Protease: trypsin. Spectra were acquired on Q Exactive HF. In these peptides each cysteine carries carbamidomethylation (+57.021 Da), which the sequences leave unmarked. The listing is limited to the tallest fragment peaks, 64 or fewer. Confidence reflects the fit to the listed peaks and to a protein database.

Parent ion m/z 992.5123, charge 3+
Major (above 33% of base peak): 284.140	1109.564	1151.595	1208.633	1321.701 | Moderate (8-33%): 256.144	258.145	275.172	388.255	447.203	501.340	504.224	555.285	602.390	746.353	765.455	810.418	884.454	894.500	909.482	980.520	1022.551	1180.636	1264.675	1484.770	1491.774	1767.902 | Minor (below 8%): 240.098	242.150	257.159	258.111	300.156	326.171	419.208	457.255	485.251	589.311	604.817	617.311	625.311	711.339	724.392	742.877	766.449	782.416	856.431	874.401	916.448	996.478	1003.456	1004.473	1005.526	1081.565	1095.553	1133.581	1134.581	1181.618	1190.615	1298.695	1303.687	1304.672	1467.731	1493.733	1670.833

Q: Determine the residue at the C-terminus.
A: The residue is lysine (K).

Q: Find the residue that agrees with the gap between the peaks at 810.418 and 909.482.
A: The interval measures 99.064 and matches valine (V), residue mass 99.068.

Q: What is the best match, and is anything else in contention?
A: IFSHPEVVAEVPWYGIEQEYTLLQK (confidence 99%)

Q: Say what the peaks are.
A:
* 240.098 = EQ-H2O internal
* 242.150 = LQ internal
* 256.144 = PW-CO internal
* 257.159 = y2-H2O
* 258.111 = EQ internal
* 258.145 = y2-NH3
* 275.172 = y2
* 284.140 = PW internal
* 300.156 = VAE internal
* 326.171 = PEV internal
* 388.255 = y3
* 447.203 = PWY internal
* 457.255 = a4
* 485.251 = b4
* 501.340 = y4
* 504.224 = PWYG internal
* 555.285 = b10^2
* 602.390 = y5
* 604.817 = b11^2
* 617.311 = PWYGI internal
* 711.339 = b6
* 742.877 = y12^2
* 746.353 = PWYGIE internal
* 765.455 = y6
* 782.416 = a7
* 810.418 = b7
* 856.431 = b15^2
* 884.454 = y14^2
* 894.500 = y7
* 909.482 = b8
* 980.520 = b9
* 1005.526 = y8-NH3
* 1022.551 = y8
* 1081.565 = a10
* 1109.564 = b10
* 1133.581 = y9-H2O
* 1134.581 = y9-NH3
* 1151.595 = y9
* 1180.636 = a11
* 1190.615 = b11-H2O
* 1208.633 = b11
* 1264.675 = y10
* 1303.687 = y11-H2O
* 1304.672 = y11-NH3
* 1321.701 = y11
* 1467.731 = y12-NH3
* 1484.770 = y12
* 1491.774 = b13
* 1670.833 = y13
* 1767.902 = y14

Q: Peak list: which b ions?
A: b4, b6, b7, b8, b9, b10, b11, b13 and b15.